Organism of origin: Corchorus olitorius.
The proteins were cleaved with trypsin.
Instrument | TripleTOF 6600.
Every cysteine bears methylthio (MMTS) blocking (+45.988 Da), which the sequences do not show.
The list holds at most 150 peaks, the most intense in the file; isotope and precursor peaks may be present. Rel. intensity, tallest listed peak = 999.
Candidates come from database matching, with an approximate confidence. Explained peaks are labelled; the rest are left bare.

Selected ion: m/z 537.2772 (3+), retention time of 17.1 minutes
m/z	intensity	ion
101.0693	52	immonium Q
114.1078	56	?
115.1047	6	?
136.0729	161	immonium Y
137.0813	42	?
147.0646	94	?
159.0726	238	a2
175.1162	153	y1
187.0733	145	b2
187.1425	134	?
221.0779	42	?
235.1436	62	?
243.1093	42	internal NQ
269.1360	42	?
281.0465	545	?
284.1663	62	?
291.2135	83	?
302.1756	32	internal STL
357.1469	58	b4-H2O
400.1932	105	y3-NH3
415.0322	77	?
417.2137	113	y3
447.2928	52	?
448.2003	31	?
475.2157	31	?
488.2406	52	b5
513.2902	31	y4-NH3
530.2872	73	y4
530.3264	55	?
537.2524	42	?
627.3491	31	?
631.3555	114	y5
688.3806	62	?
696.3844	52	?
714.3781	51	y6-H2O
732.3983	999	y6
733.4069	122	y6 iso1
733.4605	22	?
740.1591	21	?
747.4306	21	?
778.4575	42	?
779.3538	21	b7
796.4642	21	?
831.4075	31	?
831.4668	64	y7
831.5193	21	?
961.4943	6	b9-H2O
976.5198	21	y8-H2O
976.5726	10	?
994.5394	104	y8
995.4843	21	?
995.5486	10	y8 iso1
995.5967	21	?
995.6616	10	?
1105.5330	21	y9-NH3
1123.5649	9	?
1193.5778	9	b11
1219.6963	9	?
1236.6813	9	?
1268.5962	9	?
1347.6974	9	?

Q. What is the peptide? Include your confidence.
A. DASTLQYVTTINQR (confident)

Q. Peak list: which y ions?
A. y1, y3, y4, y5, y6, y7 and y8.

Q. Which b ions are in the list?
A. b2, b5, b7 and b11.